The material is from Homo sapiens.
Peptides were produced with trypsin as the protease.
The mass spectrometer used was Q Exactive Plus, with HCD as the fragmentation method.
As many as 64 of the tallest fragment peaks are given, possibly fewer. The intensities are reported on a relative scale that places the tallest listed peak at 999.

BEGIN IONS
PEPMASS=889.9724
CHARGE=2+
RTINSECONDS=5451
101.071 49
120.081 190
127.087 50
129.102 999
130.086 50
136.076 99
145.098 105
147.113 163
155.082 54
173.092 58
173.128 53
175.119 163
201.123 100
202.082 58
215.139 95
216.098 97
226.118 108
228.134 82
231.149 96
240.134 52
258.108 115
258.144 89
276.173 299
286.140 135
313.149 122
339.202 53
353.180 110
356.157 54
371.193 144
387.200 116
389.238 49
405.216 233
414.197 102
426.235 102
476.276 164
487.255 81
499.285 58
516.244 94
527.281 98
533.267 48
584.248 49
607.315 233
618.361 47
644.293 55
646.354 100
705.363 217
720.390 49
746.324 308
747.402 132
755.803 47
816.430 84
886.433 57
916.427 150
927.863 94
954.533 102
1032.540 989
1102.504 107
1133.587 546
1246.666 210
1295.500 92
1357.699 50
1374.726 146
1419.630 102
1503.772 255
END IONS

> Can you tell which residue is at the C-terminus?
K, lysine.

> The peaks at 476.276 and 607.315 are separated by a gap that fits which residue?
The residue mass of methionine (M) is 131.040, which matches the gap of 131.039.

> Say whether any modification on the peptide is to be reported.
No, nothing to report.

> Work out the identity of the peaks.
147.113 [y1]; 389.238 [y3]; 476.276 [y4]; 607.315 [y5]; 720.390 [y6]; 1032.540 [y9]; 1133.587 [y10]; 1246.666 [y11]; 1374.726 [y12]; 816.430 [y14++]; 276.173 [b2]; 405.216 [b3]; 533.267 [b4]; 646.354 [b5]; 747.402 [b6]; 1503.772 [b13]; 129.102 [y1-H2O]; 130.086 [y1-NH3]; 258.144 [y2-H2O]; 1357.699 [y12-NH3]; 387.200 [b3-H2O]; 516.244 [b4-NH3]; 618.361 [a5]; 173.128 [SL-CO internal]; 201.123 [SL internal]; 215.139 [LT internal]; 216.098 [SQ internal]; 258.108 [EQ internal]; 286.140 [TPS internal]; 313.149 [PSQ internal]; 353.180 [EQL-H2O internal]; 371.193 [EQL internal]; 414.197 [TPSQ internal]; 426.235 [PSQI internal]; 499.285 [KEQL internal]; 101.071 [immonium Q]; 120.081 [immonium F]

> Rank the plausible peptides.
* FKEQLTPSQIMSLEK, 0.99

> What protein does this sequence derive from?
Transcription factor A, mitochondrial (TFAM, Q00059), residues 117 to 131.

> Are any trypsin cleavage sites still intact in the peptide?
1, C-terminal to K2.